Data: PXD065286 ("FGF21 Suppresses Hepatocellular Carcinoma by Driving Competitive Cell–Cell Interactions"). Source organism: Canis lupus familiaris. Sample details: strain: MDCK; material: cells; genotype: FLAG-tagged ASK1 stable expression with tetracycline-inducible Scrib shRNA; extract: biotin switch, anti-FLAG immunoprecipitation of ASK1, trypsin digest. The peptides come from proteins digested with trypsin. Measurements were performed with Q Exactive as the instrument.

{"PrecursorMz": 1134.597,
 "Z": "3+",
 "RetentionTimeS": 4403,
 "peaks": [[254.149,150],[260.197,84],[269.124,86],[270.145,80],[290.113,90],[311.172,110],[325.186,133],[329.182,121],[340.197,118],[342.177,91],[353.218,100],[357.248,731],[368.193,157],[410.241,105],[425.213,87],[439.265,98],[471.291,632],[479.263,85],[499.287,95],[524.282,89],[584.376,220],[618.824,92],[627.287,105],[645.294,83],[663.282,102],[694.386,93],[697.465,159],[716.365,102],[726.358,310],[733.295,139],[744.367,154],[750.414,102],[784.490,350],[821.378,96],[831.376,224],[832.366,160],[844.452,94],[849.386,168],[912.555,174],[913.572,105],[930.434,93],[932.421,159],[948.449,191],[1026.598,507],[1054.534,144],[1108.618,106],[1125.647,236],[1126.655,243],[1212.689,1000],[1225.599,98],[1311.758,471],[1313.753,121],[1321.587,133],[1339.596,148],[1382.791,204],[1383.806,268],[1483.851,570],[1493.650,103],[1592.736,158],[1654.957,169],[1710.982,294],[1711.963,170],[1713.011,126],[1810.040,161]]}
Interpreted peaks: 254.15 (internal-PGV); 260.20 (y2); 269.12 (internal-GGPG); 311.17 (internal-GPGV); 325.19 (internal-LNP); 329.18 (internal-QSL); 342.18 (b4); 353.22 (internal-PGVV); 357.25 (y3); 410.24 (internal-PGVVG); 471.29 (y4); 584.38 (y5); 663.28 (b7); 697.47 (y6); 733.30 (b8-17); 784.49 (y7); 821.38 (a9); 831.38 (b9-18); 832.37 (b9-17); 849.39 (b9); 912.56 (y8); 930.43 (b10-18); 948.45 (b10); 1026.60 (y9); 1108.62 (y10-17); 1125.65 (y10); 1126.66 (y10 isotope); 1212.69 (y11); 1311.76 (y12); 1321.59 (b15-18); 1339.60 (b15); 1382.79 (y13); 1383.81 (y13 isotope); 1483.85 (y14); 1493.65 (b17); 1592.74 (b18); 1710.98 (y17); 1810.04 (y18)
Interpretation: GGLNSSM[+15.9949]SVVGGYGGPGVVGGITAVSVNQSLLNPLK
Confidence: firm, 99%
Modifications: oxidation on M7; Calculated mass: 3400.7661 Da; Bond coverage: 21 of 35; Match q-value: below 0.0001; Protein match: Keratin, type II cytoskeletal 8 (KRT8, A0A8C0TLW9); Protein's organism: Canis lupus; Observed mass: 3400.769 Da; Stretches of unproven order: G1-N4, S5-M7, S8-V9, G11-G15, P16-G17, G20-I22, L35-K36